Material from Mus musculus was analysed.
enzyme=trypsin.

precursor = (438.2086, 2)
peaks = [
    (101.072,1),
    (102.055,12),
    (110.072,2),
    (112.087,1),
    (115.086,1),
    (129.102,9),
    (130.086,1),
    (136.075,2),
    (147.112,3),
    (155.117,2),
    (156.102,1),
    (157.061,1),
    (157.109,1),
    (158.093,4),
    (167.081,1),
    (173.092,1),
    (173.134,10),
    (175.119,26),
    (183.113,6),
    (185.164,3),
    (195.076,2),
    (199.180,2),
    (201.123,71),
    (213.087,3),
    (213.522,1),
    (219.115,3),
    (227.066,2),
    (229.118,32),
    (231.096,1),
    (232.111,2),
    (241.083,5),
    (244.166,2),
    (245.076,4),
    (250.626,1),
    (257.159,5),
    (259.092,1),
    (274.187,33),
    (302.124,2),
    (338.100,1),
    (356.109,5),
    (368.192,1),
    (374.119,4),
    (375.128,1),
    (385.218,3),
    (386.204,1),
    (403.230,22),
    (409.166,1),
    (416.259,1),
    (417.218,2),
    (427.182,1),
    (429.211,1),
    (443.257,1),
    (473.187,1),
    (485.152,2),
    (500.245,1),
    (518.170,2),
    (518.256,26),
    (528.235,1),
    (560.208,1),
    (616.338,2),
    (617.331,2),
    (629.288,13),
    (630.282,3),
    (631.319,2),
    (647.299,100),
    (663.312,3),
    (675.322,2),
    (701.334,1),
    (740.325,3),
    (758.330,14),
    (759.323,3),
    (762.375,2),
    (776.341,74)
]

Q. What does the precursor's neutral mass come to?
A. The value is 874.403 Da, the product of (m/z − 1.00728) and 2.

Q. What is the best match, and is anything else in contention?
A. {"VEEDEVR": 0.99}

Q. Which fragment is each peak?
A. {"102.055": "immonium E", "112.087": "immonium R-NH3", "157.109": "y1-H2O", "158.093": "y1-NH3", "175.119": "y1", "201.123": "a2", "227.066": "internal-ED-H2O", "229.118": "b2", "231.096": "internal-EE-CO", "241.083": "internal-EE-H2O", "245.076": "internal-ED", "250.626": "y4-H2O^2+", "257.159": "y2-NH3", "259.092": "internal-EE", "274.187": "y2", "356.109": "internal-EED-H2O", "374.119": "internal-EED", "385.218": "y3-H2O", "386.204": "y3-NH3", "403.230": "y3", "473.187": "b4", "500.245": "y4-H2O", "518.256": "y4", "629.288": "y5-H2O", "647.299": "y5", "758.330": "y6-H2O", "776.341": "y6"}